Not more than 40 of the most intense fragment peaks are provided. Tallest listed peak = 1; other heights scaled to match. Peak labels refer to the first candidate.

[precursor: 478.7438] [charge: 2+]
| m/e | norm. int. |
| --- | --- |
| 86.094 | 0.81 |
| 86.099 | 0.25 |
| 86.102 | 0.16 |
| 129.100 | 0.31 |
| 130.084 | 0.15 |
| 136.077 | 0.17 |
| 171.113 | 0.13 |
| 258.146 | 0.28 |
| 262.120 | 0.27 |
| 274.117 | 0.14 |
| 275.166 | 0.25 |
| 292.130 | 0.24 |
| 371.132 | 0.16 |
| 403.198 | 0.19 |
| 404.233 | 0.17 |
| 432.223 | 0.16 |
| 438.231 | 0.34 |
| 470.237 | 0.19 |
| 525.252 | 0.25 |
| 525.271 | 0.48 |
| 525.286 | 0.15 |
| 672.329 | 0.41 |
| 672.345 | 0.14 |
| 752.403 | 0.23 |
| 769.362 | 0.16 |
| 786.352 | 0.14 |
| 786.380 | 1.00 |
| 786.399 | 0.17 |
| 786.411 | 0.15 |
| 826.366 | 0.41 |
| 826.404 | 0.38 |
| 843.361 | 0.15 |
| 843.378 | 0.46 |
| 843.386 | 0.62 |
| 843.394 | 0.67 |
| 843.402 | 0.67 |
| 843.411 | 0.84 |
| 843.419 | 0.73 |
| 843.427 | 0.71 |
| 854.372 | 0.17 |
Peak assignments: 275.17 = y2 +QK, 438.23 = y3 +Y, 525.27 = y4 +S, 672.33 = y5 +F, 786.38 = y6 +N, 843.40 = y7 +G, 171.11 = b2 +LG, 432.22 = b4 +NF, 129.10 = y1-H2O, 130.08 = y1-NH3, 258.15 = y2-NH3, 769.36 = y6-NH3, 826.37 = y7-NH3, 470.24 = parent-NH3²⁺, 262.12 = int. NF, 292.13 = int. YQ, 86.09 = imm L/I, 136.08 = imm Y
Peptide: LGNFSYQK 99%
Molecular formula: C44H65N11O13
Mass error: -3.4 ppm
Intensity explained: 48%
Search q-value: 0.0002
From protein: Pseudouridylate synthase 7 homolog (PUS7, Q96PZ0)
Location: 325-332

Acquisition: The sample derives from Homo sapiens. Recorded for this sample: material: induced pluripotent stem cells; strain: 32R1-P32. Proteins were digested with trypsin. Data acquired on TripleTOF 5600.